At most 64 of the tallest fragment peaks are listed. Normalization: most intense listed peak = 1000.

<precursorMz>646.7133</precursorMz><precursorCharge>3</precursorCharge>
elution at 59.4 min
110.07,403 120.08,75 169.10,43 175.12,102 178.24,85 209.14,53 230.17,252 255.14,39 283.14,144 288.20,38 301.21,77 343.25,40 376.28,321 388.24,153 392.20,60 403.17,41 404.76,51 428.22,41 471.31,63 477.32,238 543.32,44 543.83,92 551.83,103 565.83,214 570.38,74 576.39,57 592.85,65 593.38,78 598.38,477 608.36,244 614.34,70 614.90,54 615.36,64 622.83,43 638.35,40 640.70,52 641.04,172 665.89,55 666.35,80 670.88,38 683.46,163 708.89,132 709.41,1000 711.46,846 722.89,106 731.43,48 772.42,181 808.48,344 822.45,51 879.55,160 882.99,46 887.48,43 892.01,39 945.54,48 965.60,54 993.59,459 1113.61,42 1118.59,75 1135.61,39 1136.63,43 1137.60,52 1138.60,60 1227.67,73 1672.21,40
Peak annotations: 110.07 imm(H), 169.10 PA internal, 230.17 cleaved tag, 283.14 PAN internal, 301.21 b1, 376.28 y1, 388.24 b2, 477.32 y2, 565.83 b9(2+), 570.38 a4, 598.38 b4, 608.36 y3, 614.34 y9(2+), 615.36 b10(2+), 641.04 parent-NH3(3+), 665.89 b11(2+), 670.88 y10(2+), 683.46 a5, 709.41 y4, 711.46 b5, 722.89 b12-NH3(2+), 808.48 y5, 879.55 b7, 945.54 y6, 965.60 a8, 993.59 b8, 1227.67 y9
First choice: (+229.16)-ASPLLPANHVTMTK(+229.16) - near certain, 99%
PTMs: a TMT 6/10/11-plex tag on the N-terminus and a TMT 6/10/11-plex tag on K14
Elemental formula: C81[13C]8H150N20[15N]2O23S
Calculated monoisotopic mass: 1937.1174 Da
Precursor error: +0.3 ppm
Share of listed intensity explained: 73%
Bond coverage: 11 of 13
Protein: isoleucine--tRNA ligase (IARS2, A0ABI7W322)
Location: 400-413
Organism: Felis catus
Precursor neutral mass: 1937.118 Da
Residues the ladder does not order: P3-L4, P6-A7

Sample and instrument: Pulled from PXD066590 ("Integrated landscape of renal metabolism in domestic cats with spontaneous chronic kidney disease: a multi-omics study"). The sample was sourced from Felis catus. The sample: material: kidney medulla. The peptides come from proteins digested with trypsin. The mass spectrometer used for acquisition was Orbitrap Fusion Lumos.